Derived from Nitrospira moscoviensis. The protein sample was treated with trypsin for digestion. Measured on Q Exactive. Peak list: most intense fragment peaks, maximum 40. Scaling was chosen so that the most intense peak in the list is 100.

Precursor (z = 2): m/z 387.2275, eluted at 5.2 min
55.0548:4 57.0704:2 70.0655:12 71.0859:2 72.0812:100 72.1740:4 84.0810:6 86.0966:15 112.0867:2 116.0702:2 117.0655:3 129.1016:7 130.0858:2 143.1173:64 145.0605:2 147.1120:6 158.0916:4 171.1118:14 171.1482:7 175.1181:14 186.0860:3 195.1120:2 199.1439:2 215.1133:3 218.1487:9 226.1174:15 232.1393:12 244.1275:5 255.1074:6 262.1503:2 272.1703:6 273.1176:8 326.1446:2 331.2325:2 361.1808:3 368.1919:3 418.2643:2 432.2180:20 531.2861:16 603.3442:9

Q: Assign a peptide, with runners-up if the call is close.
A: AVANSIAK
Est. probability: 98%
Could also be: n/a

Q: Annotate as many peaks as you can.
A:
  72.0812 Imm-V
  84.0810 Imm-K-NH3
  86.0966 Imm-L/I
  129.1016 y1-H2O
  130.0858 y1-NH3
  143.1173 a2
  147.1120 y1
  158.0916 AN-CO internal
  171.1118 b2
  186.0860 AN internal
  218.1487 y2
  255.1074 ANS-H2O internal
  273.1176 ANS internal
  331.2325 y3
  418.2643 y4
  603.3442 y6

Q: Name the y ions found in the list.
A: y1, y2, y3, y4 and y6.